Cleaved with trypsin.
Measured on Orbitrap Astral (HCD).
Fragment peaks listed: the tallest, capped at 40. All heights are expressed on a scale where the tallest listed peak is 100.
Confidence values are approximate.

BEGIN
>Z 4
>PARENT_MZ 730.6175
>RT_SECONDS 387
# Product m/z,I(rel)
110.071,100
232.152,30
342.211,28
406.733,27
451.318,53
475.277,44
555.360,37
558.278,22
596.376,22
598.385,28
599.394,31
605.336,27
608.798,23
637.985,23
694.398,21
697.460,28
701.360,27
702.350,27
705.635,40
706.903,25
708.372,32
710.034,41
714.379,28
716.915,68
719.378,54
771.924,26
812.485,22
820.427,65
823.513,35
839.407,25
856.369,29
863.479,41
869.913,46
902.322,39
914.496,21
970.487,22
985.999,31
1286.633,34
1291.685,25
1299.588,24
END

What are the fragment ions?
m/z 110.071: immonium H
m/z 451.318: y1
m/z 475.277: y5²⁺
m/z 598.385: y2
m/z 605.336: b2
m/z 697.460: y3
m/z 701.360: b3-H2O
m/z 702.350: b3-NH3
m/z 714.379: y9²⁺
m/z 719.378: b3
m/z 812.485: y4
m/z 820.427: b4

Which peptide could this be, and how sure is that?
1. [TMTpro]-WNNTPM[Oxidation]DEALHFGHHDVFK[TMTpro] (confident, 99%)

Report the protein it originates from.
Glutaminase kidney isoform, mitochondrial (GLS, O94925), residues 619 to 637.

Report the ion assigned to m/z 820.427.
m/z 820.427 is labelled b4, which refers to the first 4 residues (WNNT), charge 1+.

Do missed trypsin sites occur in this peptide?
No missed cleavages.